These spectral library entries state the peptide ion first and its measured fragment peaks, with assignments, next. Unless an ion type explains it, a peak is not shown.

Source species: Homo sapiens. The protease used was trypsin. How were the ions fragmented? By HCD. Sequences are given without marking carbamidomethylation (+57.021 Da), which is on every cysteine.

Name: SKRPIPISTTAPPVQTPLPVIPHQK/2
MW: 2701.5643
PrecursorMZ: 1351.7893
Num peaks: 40
110.07 1 imm. H
169.13 1 internal PV-CO
197.13 1 internal PV
235.12 26 internal PH
257.16 7 y2-H2O
258.14 8 y2-NH3
266.12 3 internal HQ
275.17 10 y2
310.21 1 internal LPV
363.18 11 internal PHQ
372.23 5 b3
412.23 11 y3
491.27 7 y4-H2O
492.26 6 y4-NH3
509.28 100 y4
582.37 4 b5
622.36 12 y5
818.49 18 y7
943.05 6 b18++
1028.62 8 y9
1041.11 3 b20++
1097.67 11 b21++
1108.64 2 y21-H2O++
1124.67 5 a11
1129.68 5 y10
1152.67 19 b11
1206.20 2 b23-NH3++
1214.70 7 b23++
1278.75 11 b24++
1342.79 12 precursor-H2O++
1343.28 22 precursor-NH3++
1445.87 2 b14
1550.90 14 y14
1573.92 5 b15
1674.96 7 b16
1857.10 4 a18
1885.09 10 b18
2081.19 6 b20
2121.19 2 y20
2194.30 41 b21
Match confidence: 99%

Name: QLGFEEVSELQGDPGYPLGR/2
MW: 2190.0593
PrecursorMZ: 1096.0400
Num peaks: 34
120.08 24 imm. F
136.08 6 imm. Y
175.12 12 y1
205.10 5 internal GF
214.16 8 a2
232.14 7 y2
242.15 12 b2
259.09 10 internal EE
277.12 5 internal FE
299.17 4 b3
334.14 5 internal GFE
429.21 12 b4-NH3
442.28 43 y4
463.18 3 internal GFEE
558.26 9 b5-NH3
686.32 4 b6-H2O
687.30 13 b6-NH3
704.34 3 b6
759.42 100 y7
786.37 7 b7-NH3
803.39 7 b7
931.47 17 y9
1042.48 4 y10-NH3
1059.51 13 y10
1087.04 10 precursor-H2O++
1087.53 15 precursor-NH3++
1172.63 10 y11
1301.63 7 y12
1388.68 23 y13
1414.63 5 b13-H2O
1487.76 8 y14
1488.75 11 y14 iso1
1616.76 8 y15
1745.81 7 y16
Match confidence: 99%